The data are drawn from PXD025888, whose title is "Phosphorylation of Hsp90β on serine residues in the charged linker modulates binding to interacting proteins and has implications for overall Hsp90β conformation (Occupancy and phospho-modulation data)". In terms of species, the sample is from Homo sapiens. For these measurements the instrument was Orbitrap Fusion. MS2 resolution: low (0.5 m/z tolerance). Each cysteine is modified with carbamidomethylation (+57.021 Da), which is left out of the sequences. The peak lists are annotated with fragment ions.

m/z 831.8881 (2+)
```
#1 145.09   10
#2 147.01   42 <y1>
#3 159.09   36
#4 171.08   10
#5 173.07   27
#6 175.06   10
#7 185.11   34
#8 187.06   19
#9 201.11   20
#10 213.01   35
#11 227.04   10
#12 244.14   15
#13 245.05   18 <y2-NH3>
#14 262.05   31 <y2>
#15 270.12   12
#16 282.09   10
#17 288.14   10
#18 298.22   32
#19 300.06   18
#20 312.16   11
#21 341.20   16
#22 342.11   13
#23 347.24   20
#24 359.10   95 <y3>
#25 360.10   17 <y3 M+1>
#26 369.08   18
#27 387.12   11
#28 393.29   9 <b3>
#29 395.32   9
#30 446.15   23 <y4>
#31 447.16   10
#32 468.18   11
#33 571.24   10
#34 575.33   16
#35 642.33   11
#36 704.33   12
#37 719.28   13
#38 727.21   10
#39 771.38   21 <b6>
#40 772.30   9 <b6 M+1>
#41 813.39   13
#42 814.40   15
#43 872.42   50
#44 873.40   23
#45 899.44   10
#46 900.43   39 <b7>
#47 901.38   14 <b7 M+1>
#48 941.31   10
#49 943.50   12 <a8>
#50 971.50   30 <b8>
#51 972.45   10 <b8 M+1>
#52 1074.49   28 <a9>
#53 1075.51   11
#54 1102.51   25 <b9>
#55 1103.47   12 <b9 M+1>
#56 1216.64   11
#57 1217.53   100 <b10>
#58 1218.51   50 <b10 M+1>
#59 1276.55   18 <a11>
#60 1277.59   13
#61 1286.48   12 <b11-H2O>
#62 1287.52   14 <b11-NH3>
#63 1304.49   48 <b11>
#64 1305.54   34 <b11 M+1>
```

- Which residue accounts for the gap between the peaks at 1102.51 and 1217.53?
  Delta = 115.02; match: aspartate (D) (residue mass 115.03).

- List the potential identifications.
  - R[+10.0083]IITYNEAMDSPDQ (99%)

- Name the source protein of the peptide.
  FMR1-interacting protein NUFIP2 (NUFIP2, Q7Z417), residues 682 to 695.